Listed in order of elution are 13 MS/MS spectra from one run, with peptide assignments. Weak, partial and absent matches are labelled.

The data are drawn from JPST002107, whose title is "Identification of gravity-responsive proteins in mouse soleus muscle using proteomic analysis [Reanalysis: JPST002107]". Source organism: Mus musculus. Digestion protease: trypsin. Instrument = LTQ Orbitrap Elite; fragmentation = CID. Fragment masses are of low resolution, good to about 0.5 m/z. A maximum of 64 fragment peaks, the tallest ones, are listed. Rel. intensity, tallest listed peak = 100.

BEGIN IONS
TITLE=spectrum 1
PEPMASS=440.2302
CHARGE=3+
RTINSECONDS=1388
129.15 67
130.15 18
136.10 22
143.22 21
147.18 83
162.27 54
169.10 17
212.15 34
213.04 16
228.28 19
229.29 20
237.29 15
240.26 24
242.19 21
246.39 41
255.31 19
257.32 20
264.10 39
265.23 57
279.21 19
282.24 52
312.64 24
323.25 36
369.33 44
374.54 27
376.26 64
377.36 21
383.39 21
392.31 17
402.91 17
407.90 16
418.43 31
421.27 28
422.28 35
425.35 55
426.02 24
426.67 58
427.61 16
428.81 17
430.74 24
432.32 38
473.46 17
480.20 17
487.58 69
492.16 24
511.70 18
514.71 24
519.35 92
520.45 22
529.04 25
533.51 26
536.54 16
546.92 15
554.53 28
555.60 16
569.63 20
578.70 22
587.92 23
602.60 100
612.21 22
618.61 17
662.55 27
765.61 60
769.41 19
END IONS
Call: [Carbamidomethyl]-SHSGKYDLQVK (fairly confident)
Molecular formula: C57H91N17O19
Precursor mass error: +0.8 ppm
Intensity explained: 33%
Peaks accounted for: 147.18 -> y1, 246.39 -> y2, 374.54 -> y3, 487.58 -> y4, 602.60 -> y5, 765.61 -> y6, 383.39 -> y6++, 519.35 -> y9++, 282.24 -> b2, 369.33 -> b3, 554.53 -> b5, 473.46 -> b8++, 136.10 -> Y immonium

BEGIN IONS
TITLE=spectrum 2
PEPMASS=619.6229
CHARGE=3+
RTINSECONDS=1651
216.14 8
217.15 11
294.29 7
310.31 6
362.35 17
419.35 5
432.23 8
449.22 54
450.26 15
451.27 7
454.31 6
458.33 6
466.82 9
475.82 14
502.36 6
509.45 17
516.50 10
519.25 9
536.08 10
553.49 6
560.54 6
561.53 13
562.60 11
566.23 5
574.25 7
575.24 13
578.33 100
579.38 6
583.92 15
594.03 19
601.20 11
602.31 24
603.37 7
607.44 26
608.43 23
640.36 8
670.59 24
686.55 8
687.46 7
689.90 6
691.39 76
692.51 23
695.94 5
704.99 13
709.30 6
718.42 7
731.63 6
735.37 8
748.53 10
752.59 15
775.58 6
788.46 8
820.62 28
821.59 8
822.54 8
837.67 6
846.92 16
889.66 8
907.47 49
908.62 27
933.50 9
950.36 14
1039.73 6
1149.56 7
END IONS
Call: QK[Carbamidomethyl]YEESQSELESSQK (doubtful); or [Carbamidomethyl]-QKYEESQSELESSQK (doubtful); or QKYEE[Carbamidomethyl]SQSELESSQK (doubtful); or QKYE[Carbamidomethyl]ESQSELESSQK (doubtful)
Positional isomers that this scan does not fully resolve.
Peaks accounted for, assuming the first: 362.35 -> y3, 449.22 -> y4, 578.33 -> y5, 691.39 -> y6, 907.47 -> y8, 454.31 -> y8++, 735.37 -> b5, 950.36 -> b7, 475.82 -> b7++, 519.25 -> b8++, 583.92 -> b9++, 640.36 -> b10++, 704.99 -> b11++, 748.53 -> b12++, 432.23 -> y4-NH3, 509.45 -> y9-H2O++, 718.42 -> b5-NH3, 466.82 -> b7-H2O++, 1149.56 -> b9-NH3, 695.94 -> b11-H2O++, 846.92 -> b14-H2O++, 575.24 -> b9-NH3++ or b9-H2O++, 450.26 -> y4 isotope, 579.38 -> y5 isotope, 692.51 -> y6 isotope, 908.62 -> y8 isotope

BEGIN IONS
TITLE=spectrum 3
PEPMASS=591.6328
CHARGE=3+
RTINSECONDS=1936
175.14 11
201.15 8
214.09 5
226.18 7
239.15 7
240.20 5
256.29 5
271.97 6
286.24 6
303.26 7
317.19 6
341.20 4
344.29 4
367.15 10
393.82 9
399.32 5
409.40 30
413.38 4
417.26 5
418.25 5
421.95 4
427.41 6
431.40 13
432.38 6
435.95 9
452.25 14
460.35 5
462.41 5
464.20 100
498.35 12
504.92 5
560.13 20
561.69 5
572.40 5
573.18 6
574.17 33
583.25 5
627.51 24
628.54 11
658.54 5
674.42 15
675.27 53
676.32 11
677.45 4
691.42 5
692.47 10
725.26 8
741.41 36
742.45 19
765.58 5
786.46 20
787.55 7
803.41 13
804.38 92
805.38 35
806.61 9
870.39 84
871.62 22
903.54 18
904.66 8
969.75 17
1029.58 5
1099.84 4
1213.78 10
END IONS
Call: VRELENEVEN[Deamidated]EQKR (fairly confident); or VRELENEVENEQ[Deamidated]KR (doubtful)
Positional isomers that this scan does not fully resolve.
Molecular formula: C72H121N23O29
Precursor mass error: +3.7 ppm
Intensity explained: 63%
Peaks accounted for, assuming the first: 175.14 -> y1, 303.26 -> y2, 431.40 -> y3, 560.13 -> y4, 675.27 -> y5, 804.38 -> y6, 903.54 -> y7, 452.25 -> y7++, 574.17 -> y9++, 256.29 -> b2, 498.35 -> b4, 627.51 -> b5, 741.41 -> b6, 870.39 -> b7, 435.95 -> b7++, 969.75 -> b8, 1213.78 -> b10, 286.24 -> y2-NH3, 413.38 -> y3-H2O, 786.46 -> y6-H2O, 239.15 -> b2-NH3, 367.15 -> b3-H2O, 628.54 -> b5 isotope, 676.32 -> y5 isotope, 742.45 -> b6 isotope, 787.55 -> y6-H2O isotope, 805.38 -> y6 isotope, 904.66 -> y7 isotope

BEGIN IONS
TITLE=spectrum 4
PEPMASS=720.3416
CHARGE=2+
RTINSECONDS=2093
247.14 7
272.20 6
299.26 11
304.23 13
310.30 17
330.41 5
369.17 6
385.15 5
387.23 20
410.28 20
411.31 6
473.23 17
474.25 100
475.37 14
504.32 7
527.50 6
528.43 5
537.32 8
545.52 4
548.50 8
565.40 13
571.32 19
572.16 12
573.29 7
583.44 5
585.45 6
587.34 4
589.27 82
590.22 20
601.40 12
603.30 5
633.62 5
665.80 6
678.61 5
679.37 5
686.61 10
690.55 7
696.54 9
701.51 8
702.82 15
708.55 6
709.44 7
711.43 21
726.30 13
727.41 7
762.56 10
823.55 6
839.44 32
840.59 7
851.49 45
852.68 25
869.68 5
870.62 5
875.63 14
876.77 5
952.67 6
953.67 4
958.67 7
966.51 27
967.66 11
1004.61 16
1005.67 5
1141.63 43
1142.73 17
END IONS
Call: [Carbamidomethyl]-IQHELEEAEER (doubtful); or [Carbamidomethyl]-LQHELEEAEER (doubtful)
Mass alone cannot separate the I and L versions.
Peaks accounted for, assuming the first: 304.23 -> y2, 504.32 -> y4, 762.56 -> y6, 875.63 -> y7, 1004.61 -> y8, 1141.63 -> y9, 571.32 -> y9++, 299.26 -> b2, 565.40 -> b4, 678.61 -> b5, 548.50 -> b4-NH3, 537.32 -> a4, 711.43 -> p-H2O++, 876.77 -> y7 isotope, 1005.67 -> y8 isotope, 1142.73 -> y9 isotope

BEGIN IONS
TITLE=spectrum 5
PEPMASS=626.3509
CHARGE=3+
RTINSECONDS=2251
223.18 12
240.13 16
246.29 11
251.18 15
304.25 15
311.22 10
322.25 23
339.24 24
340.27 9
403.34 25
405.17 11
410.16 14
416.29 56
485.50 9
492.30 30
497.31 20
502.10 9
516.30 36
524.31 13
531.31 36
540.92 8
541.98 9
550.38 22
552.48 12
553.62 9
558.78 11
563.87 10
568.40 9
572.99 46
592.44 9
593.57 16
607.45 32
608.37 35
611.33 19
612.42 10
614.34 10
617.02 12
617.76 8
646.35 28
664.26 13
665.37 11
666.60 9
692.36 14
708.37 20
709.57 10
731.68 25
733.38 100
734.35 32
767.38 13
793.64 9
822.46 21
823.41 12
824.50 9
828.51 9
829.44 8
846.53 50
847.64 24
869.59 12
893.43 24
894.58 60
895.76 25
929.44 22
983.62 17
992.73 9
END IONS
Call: [Carbamidomethyl]-RKPLNIDHLSDDKLR (doubtful); or RK[Carbamidomethyl]PLNIDHLSDDKLR (doubtful); or RKPLNID[Carbamidomethyl]HLSDDKLR (doubtful)
Positional isomers that this scan does not fully resolve.
Peaks accounted for, assuming the first: 416.29 -> y3, 531.31 -> y4, 646.35 -> y5, 733.38 -> y6, 846.53 -> y7, 983.62 -> y8, 492.30 -> y8++, 894.58 -> b7, 516.30 -> b8++, 572.99 -> b9++, 563.87 -> b9-H2O++, 607.45 -> b10-H2O++, 734.35 -> y6 isotope, 847.64 -> y7 isotope, 895.76 -> b7 isotope

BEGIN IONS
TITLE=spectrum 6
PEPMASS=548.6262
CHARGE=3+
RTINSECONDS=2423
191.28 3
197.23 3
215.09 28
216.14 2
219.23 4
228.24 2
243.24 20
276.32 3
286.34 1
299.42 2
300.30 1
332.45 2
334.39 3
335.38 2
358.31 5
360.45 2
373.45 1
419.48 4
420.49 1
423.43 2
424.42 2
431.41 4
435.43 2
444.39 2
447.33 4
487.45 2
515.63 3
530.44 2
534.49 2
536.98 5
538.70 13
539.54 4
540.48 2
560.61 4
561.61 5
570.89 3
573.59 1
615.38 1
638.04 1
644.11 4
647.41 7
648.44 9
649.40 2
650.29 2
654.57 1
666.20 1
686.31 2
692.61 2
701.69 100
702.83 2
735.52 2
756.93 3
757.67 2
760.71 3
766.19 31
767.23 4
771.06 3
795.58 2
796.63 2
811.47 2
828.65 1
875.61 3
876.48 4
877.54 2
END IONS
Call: IEDEQALGSQLQK[Carbamidomethyl]K (tentative); or IEDEQALGSQLQKK[Carbamidomethyl] (doubtful)
Positional isomers that this scan does not fully resolve.
Peaks accounted for, assuming the first: 423.43 -> y7++, 515.63 -> y9++, 644.11 -> y11++, 766.19 -> y13++, 243.24 -> b2, 358.31 -> b3, 686.31 -> b6, 215.09 -> a2, 701.69 -> y5 or y12++

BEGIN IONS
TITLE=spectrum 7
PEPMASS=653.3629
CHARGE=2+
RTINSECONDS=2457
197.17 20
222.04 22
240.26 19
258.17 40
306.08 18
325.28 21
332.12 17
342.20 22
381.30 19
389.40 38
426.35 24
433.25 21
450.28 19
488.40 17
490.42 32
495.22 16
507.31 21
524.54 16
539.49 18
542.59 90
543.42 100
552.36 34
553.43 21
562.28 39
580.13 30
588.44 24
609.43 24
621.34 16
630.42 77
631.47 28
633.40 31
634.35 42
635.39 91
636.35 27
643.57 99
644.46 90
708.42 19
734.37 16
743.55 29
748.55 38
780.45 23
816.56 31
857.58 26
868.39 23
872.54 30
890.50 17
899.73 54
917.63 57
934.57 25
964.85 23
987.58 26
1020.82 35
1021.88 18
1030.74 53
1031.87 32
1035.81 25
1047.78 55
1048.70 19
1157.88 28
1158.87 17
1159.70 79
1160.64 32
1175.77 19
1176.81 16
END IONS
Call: [Carbamidomethyl]-GRAPLTYTLEK (doubtful)
Peaks accounted for: 389.40 -> y3, 490.42 -> y4, 1035.81 -> y9, 342.20 -> b3, 552.36 -> b5, 816.56 -> b7, 917.63 -> b8, 1030.74 -> b9, 1159.70 -> b10, 325.28 -> b3-NH3, 1031.87 -> b9 isotope, 1160.64 -> b10 isotope

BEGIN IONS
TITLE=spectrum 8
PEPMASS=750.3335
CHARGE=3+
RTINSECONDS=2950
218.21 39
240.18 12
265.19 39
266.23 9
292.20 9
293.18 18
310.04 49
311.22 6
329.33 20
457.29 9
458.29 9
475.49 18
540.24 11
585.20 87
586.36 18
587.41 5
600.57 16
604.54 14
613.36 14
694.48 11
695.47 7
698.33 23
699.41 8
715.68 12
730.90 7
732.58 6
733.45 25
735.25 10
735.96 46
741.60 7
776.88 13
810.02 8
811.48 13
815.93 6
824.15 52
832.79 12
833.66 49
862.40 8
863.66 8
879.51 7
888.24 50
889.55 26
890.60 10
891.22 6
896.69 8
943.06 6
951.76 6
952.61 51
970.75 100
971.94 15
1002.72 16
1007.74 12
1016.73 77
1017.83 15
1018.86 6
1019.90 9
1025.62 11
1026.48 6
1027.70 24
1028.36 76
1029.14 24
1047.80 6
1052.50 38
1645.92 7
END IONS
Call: [Carbamidomethyl]-HDC[Carbamidomethyl]DLLREQYEEEQEAK (leaning); or H[Carbamidomethyl]DC[Carbamidomethyl]DLLREQYEEEQEAK (doubtful)
Positional isomers that this scan does not fully resolve.
Peaks accounted for, assuming the first: 218.21 -> y2, 733.45 -> y6, 862.40 -> y7, 1025.62 -> y8, 832.79 -> y13++, 970.75 -> y15++, 1028.36 -> y16++, 310.04 -> b2, 585.20 -> b4, 698.33 -> b5, 811.48 -> b6, 694.48 -> b10++, 1645.92 -> b12, 888.24 -> b13++, 951.76 -> b14++, 1016.73 -> b15++, 329.33 -> y3-H2O, 457.29 -> y4-H2O, 458.29 -> y4-NH3, 292.20 -> b2-H2O, 943.06 -> b14-H2O++, 1007.74 -> b15-H2O++, 293.18 -> b4++ or b2-NH3, 475.49 -> y4 or b7-H2O++, 699.41 -> b5 isotope, 1026.48 -> y8 isotope

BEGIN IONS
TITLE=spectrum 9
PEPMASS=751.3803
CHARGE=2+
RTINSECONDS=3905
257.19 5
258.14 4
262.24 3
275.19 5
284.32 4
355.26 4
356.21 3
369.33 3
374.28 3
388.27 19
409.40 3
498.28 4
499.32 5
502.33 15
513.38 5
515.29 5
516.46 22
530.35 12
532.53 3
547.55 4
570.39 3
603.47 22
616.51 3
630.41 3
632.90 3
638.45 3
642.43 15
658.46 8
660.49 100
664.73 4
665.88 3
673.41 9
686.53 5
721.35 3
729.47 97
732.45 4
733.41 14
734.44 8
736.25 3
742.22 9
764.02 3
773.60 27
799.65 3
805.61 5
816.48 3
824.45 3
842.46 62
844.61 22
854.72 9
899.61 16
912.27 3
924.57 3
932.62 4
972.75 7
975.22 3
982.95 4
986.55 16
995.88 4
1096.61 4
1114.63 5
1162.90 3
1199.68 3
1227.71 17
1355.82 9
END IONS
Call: [Carbamyl]-IEDEQALGSQLQK (fairly confident)
Molecular formula: C62H104N18O25
Precursor mass error: +2.7 ppm
Intensity explained: 77%
Peaks accounted for: 275.19 -> y2, 388.27 -> y3, 516.46 -> y4, 603.47 -> y5, 660.49 -> y6, 773.60 -> y7, 844.61 -> y8, 972.75 -> y9, 673.41 -> y12++, 530.35 -> b4, 658.46 -> b5, 729.47 -> b6, 842.46 -> b7, 899.61 -> b8, 986.55 -> b9, 1114.63 -> b10, 1227.71 -> b11, 1355.82 -> b12, 257.19 -> y2-H2O, 499.32 -> y4-NH3, 642.43 -> y6-H2O, 824.45 -> b7-H2O, 1096.61 -> b10-H2O, 502.33 -> a4, 630.41 -> a5

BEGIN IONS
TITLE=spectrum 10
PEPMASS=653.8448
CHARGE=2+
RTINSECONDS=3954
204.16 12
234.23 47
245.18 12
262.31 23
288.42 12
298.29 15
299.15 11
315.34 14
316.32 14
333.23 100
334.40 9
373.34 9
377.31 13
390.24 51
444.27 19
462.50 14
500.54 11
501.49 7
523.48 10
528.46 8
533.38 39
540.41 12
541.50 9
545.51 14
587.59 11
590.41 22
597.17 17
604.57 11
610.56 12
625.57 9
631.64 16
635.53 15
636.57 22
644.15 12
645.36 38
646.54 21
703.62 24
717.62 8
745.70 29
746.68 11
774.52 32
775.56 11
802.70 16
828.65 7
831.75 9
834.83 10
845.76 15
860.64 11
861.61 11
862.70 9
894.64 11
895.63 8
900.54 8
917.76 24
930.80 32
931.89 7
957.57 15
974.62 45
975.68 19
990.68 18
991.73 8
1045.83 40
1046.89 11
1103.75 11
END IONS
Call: NFDK[Carbamidomethyl]VLAEWK (leaning)
Peaks accounted for: 333.23 -> y2, 462.50 -> y3, 533.38 -> y4, 745.70 -> y6, 373.34 -> y6++, 930.80 -> y7, 1045.83 -> y8, 523.48 -> y8++, 597.17 -> y9++, 262.31 -> b2, 377.31 -> b3, 774.52 -> b6, 845.76 -> b7, 974.62 -> b8, 245.18 -> b2-NH3, 545.51 -> b4-NH3, 828.65 -> b7-NH3, 957.57 -> b8-NH3, 234.23 -> a2, 746.68 -> y6 isotope, 775.56 -> b6 isotope, 931.89 -> y7 isotope, 975.68 -> b8 isotope, 1046.89 -> y8 isotope

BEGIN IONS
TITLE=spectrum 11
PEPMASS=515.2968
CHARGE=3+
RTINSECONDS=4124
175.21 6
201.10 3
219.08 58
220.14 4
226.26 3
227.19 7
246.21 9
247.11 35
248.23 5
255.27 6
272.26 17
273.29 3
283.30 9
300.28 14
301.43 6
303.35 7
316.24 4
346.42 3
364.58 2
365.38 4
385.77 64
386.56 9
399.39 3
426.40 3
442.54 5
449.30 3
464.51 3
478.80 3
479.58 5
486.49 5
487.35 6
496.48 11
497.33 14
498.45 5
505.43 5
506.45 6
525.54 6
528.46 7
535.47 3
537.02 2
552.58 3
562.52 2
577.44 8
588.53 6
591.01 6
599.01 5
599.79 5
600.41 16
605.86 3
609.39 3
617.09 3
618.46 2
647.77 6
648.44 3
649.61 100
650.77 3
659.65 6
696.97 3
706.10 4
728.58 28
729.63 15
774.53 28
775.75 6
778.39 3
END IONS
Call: FVVELADPK[Carbamidomethyl]LEVK (tentative); or FVVELADPKLE[Carbamidomethyl]VK (doubtful)
Positional isomers that this scan does not fully resolve.
Peaks accounted for, assuming the first: 246.21 -> y2, 385.77 -> y6++, 649.61 -> y11++, 247.11 -> b2, 346.42 -> b3, 588.53 -> b5, 774.53 -> b7, 219.08 -> a2

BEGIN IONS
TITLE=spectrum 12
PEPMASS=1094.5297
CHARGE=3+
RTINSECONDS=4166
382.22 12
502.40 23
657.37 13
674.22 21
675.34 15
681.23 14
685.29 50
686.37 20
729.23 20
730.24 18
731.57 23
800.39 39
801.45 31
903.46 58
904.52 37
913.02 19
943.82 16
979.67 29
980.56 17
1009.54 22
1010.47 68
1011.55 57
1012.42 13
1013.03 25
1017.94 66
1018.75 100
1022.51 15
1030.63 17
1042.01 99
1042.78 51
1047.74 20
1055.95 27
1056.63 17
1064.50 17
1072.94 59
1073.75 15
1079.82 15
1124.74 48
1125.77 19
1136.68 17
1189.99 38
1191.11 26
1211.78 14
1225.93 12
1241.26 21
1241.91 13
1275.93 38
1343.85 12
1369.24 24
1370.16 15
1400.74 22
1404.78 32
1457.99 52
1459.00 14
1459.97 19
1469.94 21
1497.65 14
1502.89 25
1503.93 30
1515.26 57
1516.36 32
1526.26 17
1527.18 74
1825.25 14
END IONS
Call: TKPFAWGDGN[Deamidated]HTLFHNPHVNPLPTGYEHP (tentative); or TKPFAWGDGNHTLFHN[Deamidated]PHVNPLPTGYEHP (tentative)
Positional isomers that this scan does not fully resolve.
Peaks accounted for, assuming the first: 382.22 -> y3, 800.39 -> y7, 1010.47 -> y9, 1124.74 -> y10, 1457.99 -> y13, 1189.99 -> y21++, 1275.93 -> y23++, 1404.78 -> y25++, 1527.18 -> y27++, 731.57 -> b6, 903.46 -> b8, 913.02 -> b16++, 1079.82 -> b19++, 1136.68 -> b20++, 1241.91 -> b22++, 1515.26 -> b27++, 657.37 -> b12++ or y17+++, 1369.24 -> y24++ or b25++, 904.52 -> b8 isotope, 1125.77 -> y10 isotope, 1459.00 -> y13 isotope

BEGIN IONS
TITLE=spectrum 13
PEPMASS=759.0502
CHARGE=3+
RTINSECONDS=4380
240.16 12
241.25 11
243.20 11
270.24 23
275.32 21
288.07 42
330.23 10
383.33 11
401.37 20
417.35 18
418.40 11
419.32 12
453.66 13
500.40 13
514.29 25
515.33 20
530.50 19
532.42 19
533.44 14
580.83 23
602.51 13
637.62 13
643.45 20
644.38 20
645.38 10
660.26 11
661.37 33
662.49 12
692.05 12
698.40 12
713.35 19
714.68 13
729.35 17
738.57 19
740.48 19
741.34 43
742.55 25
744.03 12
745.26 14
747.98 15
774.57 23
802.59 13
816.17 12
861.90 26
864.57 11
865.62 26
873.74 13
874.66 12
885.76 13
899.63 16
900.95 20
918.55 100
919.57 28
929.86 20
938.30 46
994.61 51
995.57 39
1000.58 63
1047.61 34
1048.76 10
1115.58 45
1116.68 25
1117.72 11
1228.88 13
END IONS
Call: TK[Carboxymethyl]LEQQVDDLEGSLEQEKK (leaning)
Peaks accounted for: 275.32 -> y2, 532.42 -> y4, 661.37 -> y5, 774.57 -> y6, 918.55 -> y8, 1047.61 -> y9, 580.83 -> y10++, 873.74 -> y15++, 938.30 -> y16++, 994.61 -> y17++, 401.37 -> b3, 530.50 -> b4, 1000.58 -> b8, 1115.58 -> b9, 643.45 -> y5-H2O, 644.38 -> y5-NH3, 270.24 -> b2-H2O, 383.33 -> b3-H2O, 645.38 -> y5-NH3 isotope, 662.49 -> y5 isotope, 919.57 -> y8 isotope, 1048.76 -> y9 isotope, 1116.68 -> b9 isotope